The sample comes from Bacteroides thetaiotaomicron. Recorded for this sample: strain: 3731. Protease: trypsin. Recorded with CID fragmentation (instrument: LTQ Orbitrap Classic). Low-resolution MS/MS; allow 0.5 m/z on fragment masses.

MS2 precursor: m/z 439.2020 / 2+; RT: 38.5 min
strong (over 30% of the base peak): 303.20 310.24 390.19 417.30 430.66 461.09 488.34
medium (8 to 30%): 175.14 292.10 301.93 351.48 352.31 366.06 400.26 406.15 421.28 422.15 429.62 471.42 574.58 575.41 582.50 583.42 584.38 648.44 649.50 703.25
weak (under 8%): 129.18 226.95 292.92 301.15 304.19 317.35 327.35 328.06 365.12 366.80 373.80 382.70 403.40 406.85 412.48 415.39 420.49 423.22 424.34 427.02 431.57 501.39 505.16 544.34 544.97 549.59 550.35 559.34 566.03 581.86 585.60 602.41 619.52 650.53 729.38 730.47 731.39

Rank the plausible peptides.
[Gln->pyro-Glu]-QFMANQR (almost certain, 98%)

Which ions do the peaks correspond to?
175.14: y1 +R, 303.20: y2 +Q, 417.30: y3 +N, 488.34: y4 +A, 310.24: y5 2+ +M, 390.19: b3 +[Gln->pyro-Glu]-QFM, 461.09: b4 +A, 575.41: b5 +N, 703.25: b6 +Q, 400.26: y3-NH3, 430.66: p-H2O 2+

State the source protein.
Large ribosomal subunit protein uL4 (rplD, Q8A477), residues 39 to 45.

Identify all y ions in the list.
y1, y2, y3, y4 and y5.